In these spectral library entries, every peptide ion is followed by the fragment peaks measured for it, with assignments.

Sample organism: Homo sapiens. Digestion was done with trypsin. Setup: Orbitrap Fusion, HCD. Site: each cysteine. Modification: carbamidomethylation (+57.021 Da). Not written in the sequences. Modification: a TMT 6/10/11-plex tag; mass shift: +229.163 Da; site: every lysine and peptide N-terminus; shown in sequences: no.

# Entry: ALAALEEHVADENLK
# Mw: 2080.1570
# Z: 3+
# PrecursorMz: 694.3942
Mass,INTENSITY,assignment
1230.695,5,
1229.696,4,
1154.619,3,
1017.576,19,y7
974.540,7,
927.533,100,b7
918.507,55,y6
901.515,5,
899.540,14,a7
847.474,22,y5
830.447,3,y5-NH3
798.491,59,b6
770.497,5,a6
732.444,21,y4
715.421,4,y4-NH3
714.431,6,y4-H2O
675.363,6,b11 2+
669.448,39,b5
668.441,3,
641.451,4,a5
628.335,4,
617.848,4,b10 2+
604.400,4,
603.405,16,y3
582.338,8,b9 2+
577.819,3,y8 2+
571.787,5,
568.837,3,
556.365,56,b4
539.342,4,
532.798,35,b8 2+
528.366,4,a4
523.794,4,b8-H2O 2+
518.803,12,
509.799,4,
489.358,16,y2
485.327,24,b3
414.290,17,b2
399.747,3,
396.152,4,int EEH
378.141,5,int EEH-H2O
376.275,41,y1
343.253,4,
301.207,16,b1
273.211,6,a1
267.109,14,int EH
259.092,3,int EE
256.165,3,int LAA
249.098,5,int EH-H2O
248.180,6,
243.134,4,int LE
239.114,6,int EH-CO
237.135,7,int HV
230.170,44,intact tag
226.293,3,
226.262,11,
221.102,8,
209.140,11,int HV-CO
176.160,4,
175.157,3,
175.119,8,
156.077,5,
136.075,10,
120.081,7,
Conf.: 0.99

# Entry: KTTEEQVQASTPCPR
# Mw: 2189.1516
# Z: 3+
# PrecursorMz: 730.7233
Mass,INTENSITY,assignment
1603.772,10,
1402.712,7,
1175.663,16,b6
1144.556,9,
1047.616,17,b5
1019.566,10,
1018.518,39,
1016.520,17,
1015.488,17,y9
1010.014,6,
1008.498,7,
916.425,38,y8
899.406,14,y8-NH3
788.369,51,y7
780.943,7,
763.416,8,
737.418,9,b9 2+
725.050,22,prec-NH3 3+
717.333,31,y6
706.548,7,
701.897,34,b8 2+
646.879,6,
637.869,48,b7 2+
629.351,7,b7-NH3 2+
623.869,10,
588.335,100,b6 2+
574.338,53,
532.822,14,
529.253,23,y4
524.305,40,b5 2+
512.226,15,y4-NH3
510.311,22,
459.785,26,b4 2+
445.788,16,
437.773,6,
395.266,11,b3 2+
391.706,6,
381.268,7,
376.279,6,
373.258,6,
294.219,7,b1 2+
272.171,14,y2
258.090,12,int PC
255.145,28,y2-NH3
230.170,38,intact tag
226.287,28,
226.253,26,
224.735,8,
212.138,6,
175.157,7,
175.118,10,y1
155.783,5,
152.288,6,
147.016,6,
Conf.: 0.99

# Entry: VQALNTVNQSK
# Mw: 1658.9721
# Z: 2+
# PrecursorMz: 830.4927
Mass,INTENSITY,assignment
1570.510,4,
1505.853,20,
1504.835,16,
1503.824,9,
1501.853,8,
1487.812,5,
1485.778,4,
1430.826,8,
1331.744,9,y10
1203.680,7,y9
1132.655,8,y8
1107.494,6,
1069.612,6,b8
1019.565,13,y7
1002.530,5,y7-NH3
955.568,8,b7
943.456,7,
905.518,11,y6
856.508,12,b6
828.491,4,
821.986,16,prec-NH3 2+
812.483,5,
804.478,6,y5
803.415,5,
802.462,7,
786.481,4,
756.451,5,
755.459,16,b5
731.389,5,
718.303,5,
717.393,10,
717.290,8,
705.408,18,y4
688.382,7,y4-NH3
641.418,18,b4
591.365,9,y3
574.341,4,y3-NH3
570.766,4,
528.335,23,b3
513.164,4,
500.339,5,a3
463.304,17,y2
457.297,31,b2
429.304,6,a2
376.275,21,y1
357.198,4,
329.239,29,b1
301.244,20,a1
248.180,11,
230.169,100,intact tag
226.270,33,
224.881,4,
216.098,4,int NT
204.087,4,
188.161,5,
186.153,6,
176.160,6,
175.157,5,
175.119,19,
173.149,6,
158.092,5,
138.054,4,
136.076,12,
120.080,10,
Conf.: 0.99

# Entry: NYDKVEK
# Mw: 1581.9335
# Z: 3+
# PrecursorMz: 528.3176
Mass,INTENSITY,assignment
1274.708,20,
1272.711,13,
1268.701,26,
1266.681,7,
1256.671,7,
1250.667,6,
1198.640,4,
1196.661,5,
1051.569,5,
922.521,5,
824.447,5,
822.443,4,
807.542,7,
805.507,5,
804.516,6,
803.520,5,
713.410,100,
712.907,24,
704.904,13,
704.396,10,
677.387,16,
622.300,25,b3
620.370,9,y6 2+
613.342,10,
604.385,10,y3
586.386,4,
538.841,8,y5 2+
524.296,4,
522.647,10,prec-NH3 3+
506.313,8,
505.318,12,y2
490.282,11,b4 2+
481.325,27,y4 2+
447.314,6,
376.276,19,y1
344.215,17,b1
316.219,6,a1
230.169,75,intact tag
226.270,25,
188.159,10,
186.154,4,
186.000,4,
182.301,4,
176.159,7,
164.344,3,
158.527,4,
156.123,4,
155.124,6,
Conf.: 0.99

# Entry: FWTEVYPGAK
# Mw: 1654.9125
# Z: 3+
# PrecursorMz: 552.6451
Mass,INTENSITY,assignment
1083.632,5,
954.581,3,
949.537,82,
948.534,72,
931.516,7,
930.532,3,
913.515,2,
892.473,7,b5
864.475,3,a5
851.480,20,
833.465,5,
793.409,29,b4
792.412,3,
765.418,4,
722.439,43,
690.406,3,
674.388,3,
664.364,4,b3
651.402,34,
650.364,3,
634.375,10,
633.392,4,
601.384,18,y4
542.321,17,
528.326,4,
523.797,13,
523.348,52,
504.333,28,y3
487.307,6,y3-NH3
477.798,10,
475.272,6,
474.767,6,
452.214,7,
447.309,4,y2
442.282,9,
426.197,5,
395.193,3,
381.176,8,
376.275,69,y1
353.182,4,
335.170,3,
324.154,9,
315.165,3,
301.197,12,y4 2+
298.140,9,
266.112,3,
252.134,17,
230.170,37,intact tag
227.102,19,
226.283,6,
226.251,4,
224.139,4,
212.139,3,
201.087,3,
200.104,4,
199.107,11,
195.112,9,
183.076,2,
170.060,4,
159.091,17,imm. W
155.081,100,
136.075,27,imm. Y
132.081,3,
120.080,21,imm. F
Conf.: 0.99